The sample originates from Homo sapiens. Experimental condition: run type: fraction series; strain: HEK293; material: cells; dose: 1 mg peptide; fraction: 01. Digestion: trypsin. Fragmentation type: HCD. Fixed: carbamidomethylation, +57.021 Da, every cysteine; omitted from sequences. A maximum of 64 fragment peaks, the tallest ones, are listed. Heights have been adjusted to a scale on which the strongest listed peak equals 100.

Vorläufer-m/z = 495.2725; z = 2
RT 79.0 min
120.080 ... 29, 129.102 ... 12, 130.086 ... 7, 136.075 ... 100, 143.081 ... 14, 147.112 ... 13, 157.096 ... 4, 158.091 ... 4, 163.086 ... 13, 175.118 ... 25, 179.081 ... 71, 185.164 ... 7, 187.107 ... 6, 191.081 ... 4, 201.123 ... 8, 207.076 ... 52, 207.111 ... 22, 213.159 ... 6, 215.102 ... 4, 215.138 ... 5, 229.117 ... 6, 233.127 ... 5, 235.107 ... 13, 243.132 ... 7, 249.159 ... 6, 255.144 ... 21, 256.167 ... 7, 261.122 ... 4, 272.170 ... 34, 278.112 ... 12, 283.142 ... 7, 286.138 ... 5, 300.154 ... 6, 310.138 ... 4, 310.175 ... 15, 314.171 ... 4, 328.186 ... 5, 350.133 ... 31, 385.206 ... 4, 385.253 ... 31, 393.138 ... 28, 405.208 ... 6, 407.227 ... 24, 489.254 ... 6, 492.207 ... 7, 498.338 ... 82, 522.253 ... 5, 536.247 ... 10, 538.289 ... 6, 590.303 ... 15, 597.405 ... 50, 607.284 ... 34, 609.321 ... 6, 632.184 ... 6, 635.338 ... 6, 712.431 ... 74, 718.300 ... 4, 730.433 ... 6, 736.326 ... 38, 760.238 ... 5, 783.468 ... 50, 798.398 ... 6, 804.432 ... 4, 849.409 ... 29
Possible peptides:
1. (carb)-YADVIIPR (confidence 99%)
Modified residues: carbamylation on the N-terminus
Molecular formula: C45H72N12O13
Theoretical neutral mass: 988.5342 Da
Precursor mass error: -3.8 ppm
Share of listed intensity explained: 59%
Bonds covered: 7 of 7
Measured neutral mass: 988.530 Da
Order not shown by the fragments: none
Peaks accounted for: 175.118: y1, 272.170: y2, 385.253: y3, 498.338: y4, 597.405: y5, 712.431: y6, 783.468: y7, 207.076: b1, 278.112: b2, 393.138: b3, 492.207: b4, 158.091: y1-NH3, 255.144: y2-NH3, 179.081: a1, 185.164: int VI-CO, 187.107: int DV-CO, 213.159: int VI, 215.102: int DV, 286.138: int ADV, 328.186: int DVI, 136.075: Imm-Y